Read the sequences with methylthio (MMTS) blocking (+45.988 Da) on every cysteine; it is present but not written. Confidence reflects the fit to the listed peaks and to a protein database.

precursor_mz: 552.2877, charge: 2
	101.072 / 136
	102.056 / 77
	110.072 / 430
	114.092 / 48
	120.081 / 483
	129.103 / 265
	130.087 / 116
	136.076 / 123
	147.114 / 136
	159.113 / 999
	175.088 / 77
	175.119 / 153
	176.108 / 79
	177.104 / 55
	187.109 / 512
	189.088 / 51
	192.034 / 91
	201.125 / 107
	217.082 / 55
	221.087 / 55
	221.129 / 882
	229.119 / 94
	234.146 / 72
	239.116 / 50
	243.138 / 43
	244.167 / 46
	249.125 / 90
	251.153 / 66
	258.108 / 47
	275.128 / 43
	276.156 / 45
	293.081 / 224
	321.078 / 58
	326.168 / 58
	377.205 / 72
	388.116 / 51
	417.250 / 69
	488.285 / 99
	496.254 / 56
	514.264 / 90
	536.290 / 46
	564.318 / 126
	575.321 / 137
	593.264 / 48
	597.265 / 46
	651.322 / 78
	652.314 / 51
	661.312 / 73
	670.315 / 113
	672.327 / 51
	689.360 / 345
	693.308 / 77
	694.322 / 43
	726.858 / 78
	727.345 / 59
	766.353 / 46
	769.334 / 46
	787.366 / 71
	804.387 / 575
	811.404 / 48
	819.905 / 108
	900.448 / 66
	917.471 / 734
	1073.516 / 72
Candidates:
1. SVLDNSAIER - 0.99
Modified residues: none
Chemical formula: C45H78N14O18
Calculated monoisotopic mass: 1102.5619 Da
Mass error: -0.9 ppm
Matched intensity: 43%
Precursor neutral mass: 1102.561 Da
Fragment annotation:
mz,ion
159.113,a2
917.471,y8
804.387,y7
187.109,b2
689.360,y6
175.119,y1
575.321,y5
201.125,int. LD-CO
488.285,y4
229.119,int. LD
102.056,Imm-E
787.366,y7-NH3
417.250,y3
900.448,y8-NH3
672.327,y6-NH3

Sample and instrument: The material is from Saccharomyces cerevisiae. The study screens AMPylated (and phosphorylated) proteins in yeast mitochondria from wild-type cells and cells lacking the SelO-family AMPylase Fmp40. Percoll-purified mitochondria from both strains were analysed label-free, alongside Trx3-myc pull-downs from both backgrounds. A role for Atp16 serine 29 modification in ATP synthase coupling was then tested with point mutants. Conditions of this sample: material: mitochondria; method: Orbitrap Exploris 480, DDA positive mode. Cleavage enzyme: trypsin.